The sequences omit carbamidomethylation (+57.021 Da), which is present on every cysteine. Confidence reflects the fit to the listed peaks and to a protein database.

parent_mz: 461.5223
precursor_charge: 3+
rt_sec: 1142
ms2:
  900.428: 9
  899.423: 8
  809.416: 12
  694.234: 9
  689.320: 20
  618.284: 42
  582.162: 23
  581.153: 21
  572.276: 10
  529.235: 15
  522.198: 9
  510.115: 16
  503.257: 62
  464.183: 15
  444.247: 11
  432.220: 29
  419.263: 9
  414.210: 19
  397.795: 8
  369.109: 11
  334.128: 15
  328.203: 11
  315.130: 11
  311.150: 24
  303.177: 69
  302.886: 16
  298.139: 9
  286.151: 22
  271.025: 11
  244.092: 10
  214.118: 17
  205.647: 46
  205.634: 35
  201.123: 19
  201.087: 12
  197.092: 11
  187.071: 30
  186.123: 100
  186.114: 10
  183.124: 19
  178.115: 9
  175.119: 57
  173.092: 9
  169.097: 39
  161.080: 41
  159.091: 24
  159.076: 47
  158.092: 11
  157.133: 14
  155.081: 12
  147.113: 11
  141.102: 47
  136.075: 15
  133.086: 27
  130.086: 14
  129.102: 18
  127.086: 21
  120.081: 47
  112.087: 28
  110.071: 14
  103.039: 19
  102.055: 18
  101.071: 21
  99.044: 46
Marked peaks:
101.071: imm. Q
102.055: imm. E
112.087: imm. R-NH3
158.092: y1-NH3
175.119: y1
186.123: a2
197.092: b2-NH3
214.118: b2
286.151: y2-NH3
303.177: y2
414.210: y3-H2O
432.220: y3
503.257: y4
510.115: b4
581.153: b5
618.284: y5
689.320: y6
694.234: b6
Suggested sequence: NVQDAIADAEQR + an iron(III) ion in place of three protons (+52.911 Da) (site open) 90%
From protein: Keratin, type II cytoskeletal 2 epidermal (KRT2, P35908) | Residues: 419-430

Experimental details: Organism of origin: Mus musculus. The sample: treatment: IgG control pull-down. Peptides were generated by digestion with trypsin. The measurements used Q Exactive as the mass spectrometer and HCD for fragmentation.